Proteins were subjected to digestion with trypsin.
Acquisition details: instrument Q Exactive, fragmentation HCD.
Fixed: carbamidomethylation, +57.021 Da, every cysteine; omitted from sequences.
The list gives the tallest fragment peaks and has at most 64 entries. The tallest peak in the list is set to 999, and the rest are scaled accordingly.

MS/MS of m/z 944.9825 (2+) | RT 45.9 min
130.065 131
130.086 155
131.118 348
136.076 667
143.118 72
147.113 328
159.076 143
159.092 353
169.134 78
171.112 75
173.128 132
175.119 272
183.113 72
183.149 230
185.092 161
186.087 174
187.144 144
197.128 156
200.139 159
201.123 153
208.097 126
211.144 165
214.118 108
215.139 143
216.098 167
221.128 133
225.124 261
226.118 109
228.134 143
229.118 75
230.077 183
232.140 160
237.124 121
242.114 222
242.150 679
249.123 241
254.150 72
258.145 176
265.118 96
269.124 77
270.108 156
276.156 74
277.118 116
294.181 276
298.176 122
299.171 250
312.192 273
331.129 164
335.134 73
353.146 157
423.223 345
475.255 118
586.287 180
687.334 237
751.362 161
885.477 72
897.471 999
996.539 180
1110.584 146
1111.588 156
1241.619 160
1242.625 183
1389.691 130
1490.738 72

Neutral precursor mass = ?
The m/z less the proton mass (1.00728), all multiplied by 2, is 1887.950 Da.

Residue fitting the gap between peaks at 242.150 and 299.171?
The interval measures 57.021 and matches glycine (G), residue mass 57.021.

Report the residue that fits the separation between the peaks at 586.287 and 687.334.
A difference of 101.047 is observed; it matches threonine (T), residue mass 101.048.

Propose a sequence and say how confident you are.
LQGTTFMNVPLTYFEK, confident, 99%

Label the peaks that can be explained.
897.471 = y7; 242.150 = b2; 136.076 = imm. Y; 423.223 = y3; 147.113 = y1; 294.181 = internal-PLT-H2O; 312.192 = internal-PLT; 225.124 = b2-NH3; 299.171 = b3; 687.334 = y5; 1242.625 = y10 iso1; 996.539 = y8; 586.287 = y4; 258.145 = y2-H2O; 751.362 = internal-PLTYFE; 1241.619 = y10; 1111.588 = y9 iso1; 130.086 = y1-NH3; 1110.584 = y9; 475.255 = internal-PLTY; 276.156 = y2

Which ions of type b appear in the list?
b2 and b3.

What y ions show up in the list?
y1, y2, y3, y4, y5, y7, y8, y9 and y10.

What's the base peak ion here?
Ion: y7. m/z: 897.471. Corresponds to the last 7 residues (PLTYFEK), charge 1+.